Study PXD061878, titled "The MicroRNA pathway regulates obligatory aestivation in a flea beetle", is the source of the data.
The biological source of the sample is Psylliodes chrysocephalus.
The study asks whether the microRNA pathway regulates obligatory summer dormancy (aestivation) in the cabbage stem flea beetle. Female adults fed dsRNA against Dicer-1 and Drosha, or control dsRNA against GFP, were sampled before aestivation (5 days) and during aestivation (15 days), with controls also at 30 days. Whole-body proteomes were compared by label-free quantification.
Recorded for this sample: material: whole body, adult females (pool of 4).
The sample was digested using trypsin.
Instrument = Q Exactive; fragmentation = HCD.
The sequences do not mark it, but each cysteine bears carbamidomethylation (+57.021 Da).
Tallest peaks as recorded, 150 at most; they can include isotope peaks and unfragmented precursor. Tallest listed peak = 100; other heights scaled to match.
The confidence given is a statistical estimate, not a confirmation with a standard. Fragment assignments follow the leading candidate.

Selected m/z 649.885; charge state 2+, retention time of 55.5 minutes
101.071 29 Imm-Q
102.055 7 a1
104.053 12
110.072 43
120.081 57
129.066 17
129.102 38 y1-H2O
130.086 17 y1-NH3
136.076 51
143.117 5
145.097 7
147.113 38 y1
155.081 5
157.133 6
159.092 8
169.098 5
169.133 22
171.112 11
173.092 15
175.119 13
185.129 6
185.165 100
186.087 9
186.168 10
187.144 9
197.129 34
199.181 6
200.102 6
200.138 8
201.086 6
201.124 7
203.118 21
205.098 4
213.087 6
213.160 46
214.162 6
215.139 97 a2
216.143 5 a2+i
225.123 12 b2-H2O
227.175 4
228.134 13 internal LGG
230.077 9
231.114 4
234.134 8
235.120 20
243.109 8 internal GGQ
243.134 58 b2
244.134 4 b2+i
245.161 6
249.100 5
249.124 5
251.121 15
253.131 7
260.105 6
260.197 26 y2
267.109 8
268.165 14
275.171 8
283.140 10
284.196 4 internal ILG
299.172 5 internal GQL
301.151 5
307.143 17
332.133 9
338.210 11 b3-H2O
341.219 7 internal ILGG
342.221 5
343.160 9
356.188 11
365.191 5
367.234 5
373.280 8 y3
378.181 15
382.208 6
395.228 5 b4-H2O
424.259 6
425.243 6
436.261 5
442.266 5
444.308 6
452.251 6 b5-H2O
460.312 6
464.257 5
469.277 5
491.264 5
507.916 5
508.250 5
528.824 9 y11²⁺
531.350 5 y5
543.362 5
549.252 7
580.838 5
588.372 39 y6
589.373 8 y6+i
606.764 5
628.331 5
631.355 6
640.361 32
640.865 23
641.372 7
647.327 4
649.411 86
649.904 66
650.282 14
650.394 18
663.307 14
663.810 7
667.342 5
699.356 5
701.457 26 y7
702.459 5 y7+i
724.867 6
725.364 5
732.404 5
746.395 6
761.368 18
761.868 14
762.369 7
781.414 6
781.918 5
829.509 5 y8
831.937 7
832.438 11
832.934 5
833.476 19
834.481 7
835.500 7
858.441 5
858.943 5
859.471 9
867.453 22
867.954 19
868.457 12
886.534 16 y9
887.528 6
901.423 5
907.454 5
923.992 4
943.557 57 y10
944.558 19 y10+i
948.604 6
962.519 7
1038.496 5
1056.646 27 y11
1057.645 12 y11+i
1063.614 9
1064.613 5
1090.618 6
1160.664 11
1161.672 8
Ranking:
  EILGGQLGSAILK (confidence 99%)
Modified residues: none | Monoisotopic mass: 1297.7606 Da | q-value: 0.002 | Organism: Psylliodes chrysocephalus